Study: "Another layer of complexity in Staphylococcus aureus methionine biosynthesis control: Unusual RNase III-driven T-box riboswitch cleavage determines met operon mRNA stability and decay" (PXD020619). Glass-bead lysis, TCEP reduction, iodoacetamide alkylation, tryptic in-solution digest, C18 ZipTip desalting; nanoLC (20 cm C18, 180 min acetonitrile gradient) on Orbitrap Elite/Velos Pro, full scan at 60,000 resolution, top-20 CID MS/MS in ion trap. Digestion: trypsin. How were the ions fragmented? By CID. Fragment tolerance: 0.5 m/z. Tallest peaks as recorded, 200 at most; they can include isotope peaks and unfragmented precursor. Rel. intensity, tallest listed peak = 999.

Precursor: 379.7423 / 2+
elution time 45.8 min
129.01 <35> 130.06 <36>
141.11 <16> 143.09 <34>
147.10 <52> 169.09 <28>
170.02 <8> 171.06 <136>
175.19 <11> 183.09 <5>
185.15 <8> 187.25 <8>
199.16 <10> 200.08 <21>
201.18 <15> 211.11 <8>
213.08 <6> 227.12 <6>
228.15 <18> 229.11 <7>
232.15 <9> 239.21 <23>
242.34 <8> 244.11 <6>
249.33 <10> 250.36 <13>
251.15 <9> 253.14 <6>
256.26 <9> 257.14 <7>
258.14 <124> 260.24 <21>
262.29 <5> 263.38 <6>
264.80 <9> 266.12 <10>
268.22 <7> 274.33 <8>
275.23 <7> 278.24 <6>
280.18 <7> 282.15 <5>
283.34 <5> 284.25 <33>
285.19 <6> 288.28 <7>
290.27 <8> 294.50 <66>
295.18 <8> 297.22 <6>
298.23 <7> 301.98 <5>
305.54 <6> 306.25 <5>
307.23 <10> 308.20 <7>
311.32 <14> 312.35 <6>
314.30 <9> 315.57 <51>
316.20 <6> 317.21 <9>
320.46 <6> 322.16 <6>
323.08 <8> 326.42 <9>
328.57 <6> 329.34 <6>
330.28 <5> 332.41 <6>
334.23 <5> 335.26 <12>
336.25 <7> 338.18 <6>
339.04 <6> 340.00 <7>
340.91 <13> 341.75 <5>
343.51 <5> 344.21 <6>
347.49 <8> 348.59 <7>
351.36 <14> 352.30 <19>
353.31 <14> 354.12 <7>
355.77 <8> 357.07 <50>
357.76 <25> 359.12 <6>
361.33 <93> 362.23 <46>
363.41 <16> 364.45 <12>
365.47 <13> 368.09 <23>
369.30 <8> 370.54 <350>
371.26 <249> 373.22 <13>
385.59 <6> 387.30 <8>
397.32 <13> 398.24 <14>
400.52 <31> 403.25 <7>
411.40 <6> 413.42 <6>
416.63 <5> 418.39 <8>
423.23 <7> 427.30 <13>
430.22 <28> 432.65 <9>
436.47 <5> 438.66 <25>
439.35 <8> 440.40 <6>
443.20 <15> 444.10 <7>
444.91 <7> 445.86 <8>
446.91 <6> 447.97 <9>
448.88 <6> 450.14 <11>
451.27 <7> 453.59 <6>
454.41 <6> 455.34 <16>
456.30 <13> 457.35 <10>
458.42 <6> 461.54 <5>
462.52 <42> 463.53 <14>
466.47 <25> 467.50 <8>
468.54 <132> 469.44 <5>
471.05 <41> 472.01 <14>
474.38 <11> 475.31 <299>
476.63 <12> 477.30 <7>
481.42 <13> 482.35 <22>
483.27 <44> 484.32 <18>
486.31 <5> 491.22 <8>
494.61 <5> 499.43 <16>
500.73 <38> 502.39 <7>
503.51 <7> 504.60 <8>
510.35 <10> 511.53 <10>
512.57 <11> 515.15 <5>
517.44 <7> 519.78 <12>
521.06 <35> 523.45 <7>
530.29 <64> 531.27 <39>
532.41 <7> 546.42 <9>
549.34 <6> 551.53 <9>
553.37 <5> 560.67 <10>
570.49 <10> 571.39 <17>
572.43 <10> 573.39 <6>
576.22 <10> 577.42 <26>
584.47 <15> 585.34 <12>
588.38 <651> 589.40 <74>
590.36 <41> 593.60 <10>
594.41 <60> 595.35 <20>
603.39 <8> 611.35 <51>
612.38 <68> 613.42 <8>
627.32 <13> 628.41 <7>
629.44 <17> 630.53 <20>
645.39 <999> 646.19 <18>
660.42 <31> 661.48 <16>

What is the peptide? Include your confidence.
LGINTIK, 99%

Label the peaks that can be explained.
130.06 = y(1)-NH3; 143.09 = a(2); 147.10 = y(1); 171.06 = b(2); 260.24 = y(2); 284.25 = b(3); 361.33 = y(3); 370.54 = precursor-H2O(2+); 475.31 = y(4); 482.35 = b(5)-NH3; 588.38 = y(5); 589.40 = y(5) iso1; 594.41 = b(6)-H2O; 595.35 = b(6)-H2O iso1; 612.38 = b(6); 613.42 = b(6) iso1; 645.39 = y(6)